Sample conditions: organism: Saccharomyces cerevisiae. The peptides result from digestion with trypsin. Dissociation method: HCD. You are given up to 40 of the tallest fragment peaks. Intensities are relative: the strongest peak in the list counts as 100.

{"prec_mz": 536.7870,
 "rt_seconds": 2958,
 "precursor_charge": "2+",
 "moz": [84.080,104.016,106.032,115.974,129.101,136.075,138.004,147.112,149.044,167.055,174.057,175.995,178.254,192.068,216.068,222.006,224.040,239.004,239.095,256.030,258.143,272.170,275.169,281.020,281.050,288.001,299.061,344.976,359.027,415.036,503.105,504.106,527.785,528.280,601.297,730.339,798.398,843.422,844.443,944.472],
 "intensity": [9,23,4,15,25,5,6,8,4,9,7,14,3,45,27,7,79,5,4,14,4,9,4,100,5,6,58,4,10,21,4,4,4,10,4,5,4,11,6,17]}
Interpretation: KTIEYYQK, probability 0.90
Mods: none
Molecular formula: C50H77N11O15
Precursor mass error: -0.6 ppm
Cleavages seen: 6 of 7
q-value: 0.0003
Order not shown by the fragments: none
Ion assignments: imm K-NH3 84.080, y1-H2O+ 129.101, imm Y 136.075, y1+ 147.112, y2-NH3+ 258.143, y2+ 275.169, precursor-H2O++ 527.785, precursor-NH3++ 528.280, y4+ 601.297, y5+ 730.339, b6+ 798.398, y6+ 843.422, y7+ 944.472